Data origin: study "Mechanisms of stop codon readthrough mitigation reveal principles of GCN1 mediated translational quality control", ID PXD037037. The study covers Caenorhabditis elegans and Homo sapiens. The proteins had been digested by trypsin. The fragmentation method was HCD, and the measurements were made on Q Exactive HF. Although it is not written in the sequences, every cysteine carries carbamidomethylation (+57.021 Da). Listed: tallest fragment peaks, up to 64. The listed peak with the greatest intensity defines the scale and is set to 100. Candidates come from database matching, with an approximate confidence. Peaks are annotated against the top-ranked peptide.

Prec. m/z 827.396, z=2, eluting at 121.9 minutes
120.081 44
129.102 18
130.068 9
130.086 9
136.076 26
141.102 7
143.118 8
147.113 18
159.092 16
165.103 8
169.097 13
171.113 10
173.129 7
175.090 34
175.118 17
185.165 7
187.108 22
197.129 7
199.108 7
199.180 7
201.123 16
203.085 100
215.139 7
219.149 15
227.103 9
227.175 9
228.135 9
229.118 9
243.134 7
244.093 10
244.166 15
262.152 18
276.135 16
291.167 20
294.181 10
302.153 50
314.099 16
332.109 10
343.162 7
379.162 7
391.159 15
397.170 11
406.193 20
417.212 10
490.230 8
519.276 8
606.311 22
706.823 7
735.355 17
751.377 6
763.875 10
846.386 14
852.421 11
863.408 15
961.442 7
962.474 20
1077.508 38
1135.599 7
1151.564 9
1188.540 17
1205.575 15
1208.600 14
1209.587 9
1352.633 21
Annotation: 120.081: imm. F, 129.102: y1-H2O, 130.086: y1-NH3, 143.118: AV-CO internal, 147.113: y1, 171.113: AV internal, 173.129: SI-CO internal, 175.090: a2, 201.123: SI internal, 203.085: b2, 228.135: VQ internal, 229.118: ID internal, 244.093: QD internal, 276.135: FQ internal, 291.167: y3, 302.153: b3, 343.162: QDV internal, 391.159: FQD internal, 406.193: y4, 490.230: VFQD internal, 519.276: y5, 606.311: y6, 735.355: y7, 846.386: y8-NH3, 863.408: y8, 962.474: y9, 1077.508: y10, 1188.540: y11-NH3, 1205.575: y11, 1352.633: y12
First choice: MAVFQDVQESIDGSK (confidence 99%)
Modified residues: none; Calculated monoisotopic mass: 1652.7716 Da; Intensity explained: 63%; Source protein: Protein Skeletor (CELE_F20D1.3, Q93535); Protein positions: 28-42; Protein's organism: Caenorhabditis elegans; Measured neutral mass: 1652.777 Da